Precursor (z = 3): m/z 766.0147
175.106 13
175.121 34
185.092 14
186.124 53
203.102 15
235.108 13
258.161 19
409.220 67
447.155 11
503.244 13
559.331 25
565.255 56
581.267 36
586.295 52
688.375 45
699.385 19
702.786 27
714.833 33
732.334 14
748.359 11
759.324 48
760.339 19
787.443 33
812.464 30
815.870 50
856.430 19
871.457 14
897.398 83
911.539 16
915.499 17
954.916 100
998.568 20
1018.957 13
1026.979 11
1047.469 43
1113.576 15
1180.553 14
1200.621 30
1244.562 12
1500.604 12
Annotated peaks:
175.121,y1
409.220,y3
581.267,y5
565.255,y9(2+)
702.786,y11(2+)
759.324,y12(2+)
815.870,y13(2+)
897.398,y14(2+)
954.916,y15(2+)
1018.957,y16(2+)
1047.469,y17(2+)
732.334,y18(3+)
203.102,b2
503.244,b5
1500.604,y12-NH3
185.092,b2-H2O
175.106,a2
760.339,prec-NH3(3+)
186.124,internal GK
235.108,internal SF
Leading candidate: TTGKDYLLC[+57.0215]DYNRDGDSFR
Match confidence: 99%
Chemical formula: C97H146N28O35S | Share of listed intensity explained: 62% | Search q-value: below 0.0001 | Source protein: F-actin-capping protein subunit beta (DPMN_120165, A0A9D4GMS8) | Location: 54-72 | Observed mass: 2295.022 Da | Order not shown by the fragments: C9-D10, Y11-D14, G15-D16, S17-F18

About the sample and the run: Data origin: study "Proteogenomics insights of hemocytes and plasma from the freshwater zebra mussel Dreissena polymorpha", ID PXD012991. Sample species: Dreissena polymorpha. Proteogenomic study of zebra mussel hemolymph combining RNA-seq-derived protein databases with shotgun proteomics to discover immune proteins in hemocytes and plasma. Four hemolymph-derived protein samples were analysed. Cleaved with trypsin. Which instrument? Q Exactive.